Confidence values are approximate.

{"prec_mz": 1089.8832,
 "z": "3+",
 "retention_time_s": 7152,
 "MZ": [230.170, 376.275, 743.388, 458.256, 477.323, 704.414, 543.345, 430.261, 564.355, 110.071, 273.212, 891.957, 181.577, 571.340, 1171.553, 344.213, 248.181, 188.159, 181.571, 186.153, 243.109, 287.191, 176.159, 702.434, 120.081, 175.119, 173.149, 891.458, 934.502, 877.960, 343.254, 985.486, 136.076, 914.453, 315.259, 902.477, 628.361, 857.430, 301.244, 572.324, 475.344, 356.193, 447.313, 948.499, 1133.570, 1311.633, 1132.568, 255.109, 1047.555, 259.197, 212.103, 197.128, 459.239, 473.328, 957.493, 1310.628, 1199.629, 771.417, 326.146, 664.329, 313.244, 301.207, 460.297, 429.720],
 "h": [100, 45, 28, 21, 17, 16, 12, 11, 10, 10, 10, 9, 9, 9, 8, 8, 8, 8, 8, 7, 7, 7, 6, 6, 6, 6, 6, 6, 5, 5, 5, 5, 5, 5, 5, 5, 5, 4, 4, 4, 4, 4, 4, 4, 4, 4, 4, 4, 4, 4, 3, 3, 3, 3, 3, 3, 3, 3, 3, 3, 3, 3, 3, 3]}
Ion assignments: 230.17 is intact tag; 243.11 is int(GGGA); 259.20 is a1; 287.19 is b1; 344.21 is b2; 356.19 is int(INQ); 376.28 is y1; 430.26 is a3; 458.26 is b3; 460.30 is y2-NH3; 477.32 is y2; 543.35 is a4; 564.36 is y3; 571.34 is b4; 628.36 is b5; 664.33 is b13++; 704.41 is y5-CH4SO; 743.39 is b6; 857.43 is b8; 891.46 is b17++; 891.96 is b17++ isotope; 914.45 is b9; 957.49 is a10; 985.49 is b10; 1133.57 is y18-NH3++; 1171.55 is b12; 1310.63 is b13-NH3; 1311.63 is y23-H2O++
Assignment: [+229.1629]-GGNIGDGGGAADRVINQILTEM[+15.9949]DGM[+15.9949]STK[+229.1629], almost certain
Modifications: a TMT 6/10/11-plex tag on the N-terminus, oxidation on M22, oxidation on M25 and a TMT 6/10/11-plex tag on K28
Precursor mass error: +0.0 ppm
Explained intensity: 66%
Bond coverage: 15 of 27
Protein's organism: Mus musculus
Measured neutral mass: 3266.628 Da
Order not shown by the fragments: A11-D12, V14-Q17, I18-M25

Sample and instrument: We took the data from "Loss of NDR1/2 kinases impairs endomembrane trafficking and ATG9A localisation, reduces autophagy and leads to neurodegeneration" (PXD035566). Origin (species): Mus musculus. Hippocampus lysis, trypsin digestion, TMT 10-plex labelling, pooling, C18 cleanup, sequential TiO2/Fe-NTA phosphoenrichment (flow-through for total proteome), high-pH reversed-phase fractionation; DDA on Orbitrap Eclipse with HCD MS2 or SPS MS3. Proteins were digested with trypsin. The instrument was Orbitrap Eclipse, and the fragmentation method was HCD.